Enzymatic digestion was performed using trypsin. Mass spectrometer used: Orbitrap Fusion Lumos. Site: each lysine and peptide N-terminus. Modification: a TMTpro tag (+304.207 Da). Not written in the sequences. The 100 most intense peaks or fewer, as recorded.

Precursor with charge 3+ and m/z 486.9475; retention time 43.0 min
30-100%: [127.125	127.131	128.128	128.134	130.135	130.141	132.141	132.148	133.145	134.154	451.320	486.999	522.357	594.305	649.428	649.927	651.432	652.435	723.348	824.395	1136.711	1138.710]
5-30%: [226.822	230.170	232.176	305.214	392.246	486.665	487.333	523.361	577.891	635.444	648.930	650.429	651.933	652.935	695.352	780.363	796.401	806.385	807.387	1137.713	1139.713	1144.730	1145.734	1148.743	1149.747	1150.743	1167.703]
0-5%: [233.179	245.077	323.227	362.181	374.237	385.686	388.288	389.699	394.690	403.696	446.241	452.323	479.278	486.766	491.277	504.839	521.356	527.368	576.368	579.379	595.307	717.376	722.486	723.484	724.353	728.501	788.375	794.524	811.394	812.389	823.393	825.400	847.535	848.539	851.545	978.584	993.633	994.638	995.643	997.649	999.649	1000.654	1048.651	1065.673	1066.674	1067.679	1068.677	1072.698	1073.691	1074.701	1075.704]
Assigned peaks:
451.320  y1
522.357  y2
635.444  y3
392.246  b1
479.278  b2
594.305  b3
723.348  b4
824.395  b5
806.385  b5-H2O
695.352  a4
796.401  a5
305.214  intact tag
127.125  tag reporter
127.131  tag reporter
128.128  tag reporter
128.134  tag reporter
130.135  tag reporter
130.141  tag reporter
132.141  tag reporter
132.148  tag reporter
133.145  tag reporter
134.154  tag reporter
452.323  y1+i
523.361  y2+i
595.307  b3+i
724.353  b4+i
807.387  b5-H2O+i
825.400  b5+i
Likeliest peptide: SSDETIAK (confidence 0.99)
Chemical formula: C50[13C]14H109N11[15N]4O22 | Cleavages seen: 7 of 7